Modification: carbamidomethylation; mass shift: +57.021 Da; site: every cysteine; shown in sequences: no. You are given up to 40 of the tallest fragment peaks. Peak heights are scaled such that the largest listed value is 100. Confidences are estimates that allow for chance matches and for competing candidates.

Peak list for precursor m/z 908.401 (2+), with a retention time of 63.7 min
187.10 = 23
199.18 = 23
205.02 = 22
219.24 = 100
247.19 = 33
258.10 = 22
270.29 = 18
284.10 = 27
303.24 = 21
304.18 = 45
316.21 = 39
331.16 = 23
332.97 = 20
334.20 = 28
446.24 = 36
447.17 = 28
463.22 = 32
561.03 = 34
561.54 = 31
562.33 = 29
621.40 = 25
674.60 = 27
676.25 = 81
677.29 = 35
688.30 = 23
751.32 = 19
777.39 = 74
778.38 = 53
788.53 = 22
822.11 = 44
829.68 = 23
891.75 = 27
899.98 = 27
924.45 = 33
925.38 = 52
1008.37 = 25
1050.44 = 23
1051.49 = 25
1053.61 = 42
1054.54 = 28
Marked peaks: {"219.24": "a(2)", "676.25": "y(6)", "777.39": "y(7)", "304.18": "b(3)", "1053.61": "y(9)", "446.24": "y(4)", "677.29": "y(6)+i", "561.03": "y(5)", "924.45": "y(8)", "247.19": "b(2)", "1054.54": "y(9)+i", "621.40": "a(6)", "258.10": "y(2)-18", "332.97": "y(3)"}
Suggested sequence: VFGEESNEFTN[+0.9840]DLGEK
Chance of being right: 0.95
Competing matches: none found
Modifications: deamidation on N11; Elemental formula: C78H114N18O32; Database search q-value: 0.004; Protein match: Inositol polyphosphate 1-phosphatase (Inpp1, P49442); Taxon: Mus musculus; Order not shown by the fragments: V1-F2, E4-N7, G14-K16

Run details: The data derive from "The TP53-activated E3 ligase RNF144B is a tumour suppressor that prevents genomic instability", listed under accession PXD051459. The sample was prepared from Mus musculus. Enzyme: trypsin. For these measurements the instrument was Orbitrap Eclipse and fragmentation was done by HCD. Expect fragment mass errors of up to 0.5 m/z.